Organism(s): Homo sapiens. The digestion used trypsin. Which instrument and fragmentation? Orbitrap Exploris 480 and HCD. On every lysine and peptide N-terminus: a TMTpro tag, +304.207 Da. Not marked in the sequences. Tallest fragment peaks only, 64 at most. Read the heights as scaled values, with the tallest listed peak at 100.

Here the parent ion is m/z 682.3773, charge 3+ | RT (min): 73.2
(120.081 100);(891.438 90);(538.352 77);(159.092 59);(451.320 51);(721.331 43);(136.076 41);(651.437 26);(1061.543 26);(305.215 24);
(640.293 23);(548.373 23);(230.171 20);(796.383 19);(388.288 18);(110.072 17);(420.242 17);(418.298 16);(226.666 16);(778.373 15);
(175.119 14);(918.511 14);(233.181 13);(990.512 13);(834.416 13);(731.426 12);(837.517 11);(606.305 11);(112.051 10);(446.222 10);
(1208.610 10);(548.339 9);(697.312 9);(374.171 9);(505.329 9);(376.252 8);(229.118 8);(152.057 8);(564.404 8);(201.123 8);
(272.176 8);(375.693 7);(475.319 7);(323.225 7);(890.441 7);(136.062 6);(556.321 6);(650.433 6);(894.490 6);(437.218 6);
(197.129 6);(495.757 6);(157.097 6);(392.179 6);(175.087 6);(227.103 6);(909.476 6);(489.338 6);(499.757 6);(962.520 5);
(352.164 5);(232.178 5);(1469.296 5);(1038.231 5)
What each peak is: 120.081 is immonium F; 891.438 is b6; 538.352 is y2; 159.092 is immonium W; 451.320 is y1; 721.331 is b4; 651.437 is y3; 1061.543 is b8; 305.215 is whole tag; 420.242 is b1; 990.512 is b7; 834.416 is b5; 837.517 is y4; 606.305 is b3; 1208.610 is b9; 229.118 is internal DL; 201.123 is internal IS; 157.097 is internal GV
Peptide candidates:
* N[Deamidated]GEDLGVAFWISK | confident, 99%
Mods: deamidation on N1 | Elemental formula: C82[13C]14H147N17[15N]4O27 | Calculated mass: 2044.1126 Da | Intensity explained: 55% | Backbone bonds with an ion: 11 of 12 | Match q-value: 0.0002 | Protein match: Heterogeneous nuclear ribonucleoprotein U-like protein 2 (HNRNPUL2, Q1KMD3) | Protein's organism: Homo sapiens | Residues the ladder does not order: G2-E3